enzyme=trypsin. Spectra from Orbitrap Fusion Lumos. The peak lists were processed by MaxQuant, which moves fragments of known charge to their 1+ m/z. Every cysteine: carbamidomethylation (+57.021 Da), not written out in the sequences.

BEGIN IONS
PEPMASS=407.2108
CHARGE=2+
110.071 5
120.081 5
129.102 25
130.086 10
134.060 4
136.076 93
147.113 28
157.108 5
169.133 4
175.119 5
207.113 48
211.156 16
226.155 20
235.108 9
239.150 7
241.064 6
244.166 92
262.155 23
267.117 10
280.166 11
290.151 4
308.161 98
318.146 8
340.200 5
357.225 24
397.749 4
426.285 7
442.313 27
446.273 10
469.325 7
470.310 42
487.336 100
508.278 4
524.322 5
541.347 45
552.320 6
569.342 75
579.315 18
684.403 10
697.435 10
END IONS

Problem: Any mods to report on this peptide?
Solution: Nope.

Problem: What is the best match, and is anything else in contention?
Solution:
1. AYATYPK [90%]

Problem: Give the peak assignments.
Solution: 129.102 y1-H2O+; 130.086 y1-NH3+; 136.076 Imm-Y; 147.113 y1+; 207.113 a2+; 226.155 y2-H2O+; 235.108 b2+; 244.166 y2+; 508.278 y4+; 579.315 y5+

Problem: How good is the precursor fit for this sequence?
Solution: From the calculated m/z, 407.2107, an error of +0.2 ppm follows.

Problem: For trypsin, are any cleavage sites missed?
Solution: No, none.

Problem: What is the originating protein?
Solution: ATP-dependent DNA helicase DDX31 (Ddx31, Q6NZQ2), residues 585 to 591.

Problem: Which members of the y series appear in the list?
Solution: y1, y2, y4 and y5.